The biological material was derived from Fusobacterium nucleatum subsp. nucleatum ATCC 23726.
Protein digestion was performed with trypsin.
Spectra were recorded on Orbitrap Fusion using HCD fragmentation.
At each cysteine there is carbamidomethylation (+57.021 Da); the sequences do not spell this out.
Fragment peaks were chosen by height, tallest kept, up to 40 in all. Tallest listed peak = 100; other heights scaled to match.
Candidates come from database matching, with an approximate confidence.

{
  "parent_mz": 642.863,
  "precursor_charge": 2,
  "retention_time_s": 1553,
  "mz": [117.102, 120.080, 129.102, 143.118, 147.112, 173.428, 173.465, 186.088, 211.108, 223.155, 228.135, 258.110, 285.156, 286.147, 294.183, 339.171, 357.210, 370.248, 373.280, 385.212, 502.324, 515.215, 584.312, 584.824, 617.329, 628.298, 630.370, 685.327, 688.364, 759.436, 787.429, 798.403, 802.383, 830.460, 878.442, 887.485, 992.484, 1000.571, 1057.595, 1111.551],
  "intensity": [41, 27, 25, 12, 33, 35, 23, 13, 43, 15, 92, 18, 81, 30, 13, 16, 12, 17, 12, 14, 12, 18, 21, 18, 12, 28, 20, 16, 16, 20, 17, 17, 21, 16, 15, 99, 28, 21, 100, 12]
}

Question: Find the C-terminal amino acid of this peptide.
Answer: Lysine (K).

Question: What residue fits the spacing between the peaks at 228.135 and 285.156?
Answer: The step is 57.021; glycine (G) has residue mass 57.021 and matches it.

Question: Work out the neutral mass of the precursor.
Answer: Result 1283.711 Da; calc: (m/z − 1.00728) × 2.

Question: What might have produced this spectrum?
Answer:
#1 VQGIGAEQEIIK (confidence 99%)

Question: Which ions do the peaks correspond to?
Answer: 1057.595 y10 | 887.485 y8 | 228.135 b2 | 285.156 b3 | 211.108 b2-NH3 | 147.112 y1 | 129.102 y1-H2O | 1000.571 y9 | 584.312 y11-H2O++ | 630.370 y5 | 759.436 y6 | 258.110 int EQ | 584.824 y11-NH3++ | 830.460 y7 | 186.088 int QG | 373.280 y3 | 502.324 y4

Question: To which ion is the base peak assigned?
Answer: You are looking at y10 at m/z 1057.595, which corresponds to the last 10 residues (GIGAEQEIIK), charge 1+.

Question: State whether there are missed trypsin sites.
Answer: No missed cleavages.